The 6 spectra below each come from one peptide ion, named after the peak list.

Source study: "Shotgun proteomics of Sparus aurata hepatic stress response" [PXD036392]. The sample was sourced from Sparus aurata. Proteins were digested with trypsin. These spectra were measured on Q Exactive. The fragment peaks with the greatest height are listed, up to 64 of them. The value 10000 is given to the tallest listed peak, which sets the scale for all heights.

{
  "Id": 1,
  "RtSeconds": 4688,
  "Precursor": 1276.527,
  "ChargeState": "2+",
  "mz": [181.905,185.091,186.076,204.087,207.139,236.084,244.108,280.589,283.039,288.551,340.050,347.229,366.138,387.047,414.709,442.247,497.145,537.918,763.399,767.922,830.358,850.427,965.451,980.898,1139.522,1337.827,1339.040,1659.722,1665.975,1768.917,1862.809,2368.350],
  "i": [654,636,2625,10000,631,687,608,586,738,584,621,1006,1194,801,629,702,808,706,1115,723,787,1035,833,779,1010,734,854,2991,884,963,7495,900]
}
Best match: WGYN[Glycan:HexNAc2Hex3]SSDSTWETVK (90%)
Annotated peaks: oxonium HexNAc at 204.087, Y1 at 1862.809, Y0 at 1659.722, oxonium HexNAc-H2O at 186.076, oxonium HexHexNAc at 366.138, y6 at 763.399, y7 at 850.427, y10 at 1139.522, y3 at 347.229, y8 at 965.451, Y0^2+ at 830.358, b2 at 244.108

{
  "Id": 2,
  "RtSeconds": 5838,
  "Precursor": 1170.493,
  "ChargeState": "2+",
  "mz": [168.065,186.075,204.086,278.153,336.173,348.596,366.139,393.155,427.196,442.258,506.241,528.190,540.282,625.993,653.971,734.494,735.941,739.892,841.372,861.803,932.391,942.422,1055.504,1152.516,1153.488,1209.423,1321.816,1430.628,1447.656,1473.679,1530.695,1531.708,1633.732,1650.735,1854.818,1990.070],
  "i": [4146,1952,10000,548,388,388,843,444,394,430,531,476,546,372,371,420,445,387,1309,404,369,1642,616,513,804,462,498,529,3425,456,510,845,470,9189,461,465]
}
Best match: MFN[Glycan:HexNAc2Hex3]LTGEDYVMK (90%)
Annotated peaks: oxonium HexNAc at 204.086, Y1 at 1650.735, oxonium HexNAc-2H2O at 168.065, Y0 at 1447.656, oxonium HexNAc-H2O at 186.075, y8 at 942.422, y7 at 841.372, oxonium HexHexNAc at 366.139, b10-17 at 1153.488, y9 at 1055.504, y2 at 278.153, y4 at 540.282, b4 at 506.241, oxonium Hex2HexNAc at 528.190, b3 at 393.155

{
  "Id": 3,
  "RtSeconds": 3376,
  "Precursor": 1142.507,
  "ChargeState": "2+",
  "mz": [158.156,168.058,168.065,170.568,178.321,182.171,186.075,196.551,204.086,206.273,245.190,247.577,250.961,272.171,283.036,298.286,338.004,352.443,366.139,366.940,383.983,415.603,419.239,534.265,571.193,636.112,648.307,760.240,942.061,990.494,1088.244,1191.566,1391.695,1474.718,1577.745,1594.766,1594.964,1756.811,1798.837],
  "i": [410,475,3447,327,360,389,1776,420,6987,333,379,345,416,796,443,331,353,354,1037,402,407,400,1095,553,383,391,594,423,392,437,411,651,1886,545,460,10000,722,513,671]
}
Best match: SIN[Glycan:HexNAc2Hex3]STQINDFPR (90%)
Annotated peaks: Y1 at 1594.766, oxonium HexNAc at 204.086, oxonium HexNAc-2H2O at 168.065, Y0 at 1391.695, oxonium HexNAc-H2O at 186.075, y3 at 419.239, oxonium HexHexNAc at 366.139, y2 at 272.171, y10 at 1191.566, y5 at 648.307, y4 at 534.265, y8 at 990.494

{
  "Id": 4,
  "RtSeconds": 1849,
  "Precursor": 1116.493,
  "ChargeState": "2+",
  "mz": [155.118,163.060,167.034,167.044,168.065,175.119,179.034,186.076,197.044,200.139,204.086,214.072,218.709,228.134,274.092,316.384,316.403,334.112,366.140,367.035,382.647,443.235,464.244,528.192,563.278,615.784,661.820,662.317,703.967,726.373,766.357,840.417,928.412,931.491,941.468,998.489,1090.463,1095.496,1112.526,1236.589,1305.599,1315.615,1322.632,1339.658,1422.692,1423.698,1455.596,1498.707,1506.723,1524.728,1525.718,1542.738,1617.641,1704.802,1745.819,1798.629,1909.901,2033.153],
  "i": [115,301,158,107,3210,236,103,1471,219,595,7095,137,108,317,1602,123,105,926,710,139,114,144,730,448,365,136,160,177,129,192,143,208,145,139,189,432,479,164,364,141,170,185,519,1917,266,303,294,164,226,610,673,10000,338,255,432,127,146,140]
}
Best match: NIN[Glycan:HexNAc2Hex3]GTNYVSTTR (90%)
Annotated peaks: Y1 at 1542.738, oxonium HexNAc at 204.086, oxonium HexNAc-2H2O at 168.065, Y0 at 1339.658, oxonium HexNAc-H2O at 186.076, y4 at 464.244, oxonium HexHexNAc at 366.140, a2 at 200.139, oxonium Hex2HexNAc at 528.192, y9 at 998.489, Y2 at 1745.819, y10 at 1112.526, b2 at 228.134, y1 at 175.119, y7 at 840.417, y6 at 726.373, y8 at 941.468, y10-17 at 1095.496

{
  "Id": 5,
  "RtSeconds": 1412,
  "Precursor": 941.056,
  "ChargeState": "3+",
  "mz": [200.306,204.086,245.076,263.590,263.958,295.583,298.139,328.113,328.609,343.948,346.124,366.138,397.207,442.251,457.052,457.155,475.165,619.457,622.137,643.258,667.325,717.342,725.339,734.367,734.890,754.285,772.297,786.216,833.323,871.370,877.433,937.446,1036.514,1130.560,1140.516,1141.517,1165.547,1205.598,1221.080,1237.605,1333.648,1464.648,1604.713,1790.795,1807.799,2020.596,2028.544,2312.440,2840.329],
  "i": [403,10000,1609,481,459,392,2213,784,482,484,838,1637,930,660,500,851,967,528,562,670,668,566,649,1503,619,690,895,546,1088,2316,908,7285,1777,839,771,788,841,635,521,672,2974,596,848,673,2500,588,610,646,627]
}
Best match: ETDEPAEVPTN[Glycan:HexNAc2Hex5]TSSK (90%)
Annotated peaks: oxonium HexNAc at 204.086, Y1 at 1807.799, b8 at 871.370, internal-EPA at 298.139, oxonium HexHexNAc at 366.138, internal-DE at 245.076, y7 at 734.367, b4 at 475.165, internal-PAEV at 397.207, b7 at 772.297, b4-18 at 457.155, Y0 at 1604.713, y11 at 1130.560, b3 at 346.124, b3-18 at 328.113, b7-18 at 754.285, b6 at 643.258, y7-17 at 717.342

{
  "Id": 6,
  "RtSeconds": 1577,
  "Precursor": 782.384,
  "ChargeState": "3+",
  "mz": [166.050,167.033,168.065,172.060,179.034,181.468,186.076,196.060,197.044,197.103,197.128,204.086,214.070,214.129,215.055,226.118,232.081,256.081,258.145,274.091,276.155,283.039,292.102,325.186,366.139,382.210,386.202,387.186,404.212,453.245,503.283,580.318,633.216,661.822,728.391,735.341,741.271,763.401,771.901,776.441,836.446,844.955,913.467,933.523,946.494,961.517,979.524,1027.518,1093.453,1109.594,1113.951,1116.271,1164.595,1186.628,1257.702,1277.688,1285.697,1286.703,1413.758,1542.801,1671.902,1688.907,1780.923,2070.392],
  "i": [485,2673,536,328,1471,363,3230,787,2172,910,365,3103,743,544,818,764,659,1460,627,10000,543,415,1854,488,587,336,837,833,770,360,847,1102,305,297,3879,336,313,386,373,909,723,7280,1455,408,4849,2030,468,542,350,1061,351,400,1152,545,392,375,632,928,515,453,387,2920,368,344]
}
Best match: GRPT[Glycan:O-HexNAc1Hex1NeuAc1]PAPVGQPQVQEK (90%)
Annotated peaks: oxonium NeuAc-H2O at 274.091, Y0^2+ at 844.955, Y1^2+ at 946.494, y6 at 728.391, oxonium HexNAc-H2O at 186.076, oxonium HexNAc at 204.086, Y0 at 1688.907, b10 at 961.517, oxonium NeuAc at 292.102, y8 at 913.467, b6 at 580.318, y10 at 1109.594, b13 iso1 at 1286.703, b2-17 at 197.103, b8 at 776.441, y4 at 503.283, y3-18 at 386.202, y3-17 at 387.186, y3 at 404.212, internal-QP at 226.118, b13 at 1285.697, y2-18 at 258.145, oxonium HexHexNAc at 366.139, b12 at 1186.628, b2 at 214.129, y2 at 276.155, oxonium HexNAc-2H2O at 168.065, b14 at 1413.758, internal-PQV at 325.186, b15 at 1542.801, a10 at 933.523, a13 at 1257.702, y12 at 1277.688, b15^2+ at 771.901, internal-PV at 197.128, internal-QPQV at 453.245, internal-PVGQ at 382.210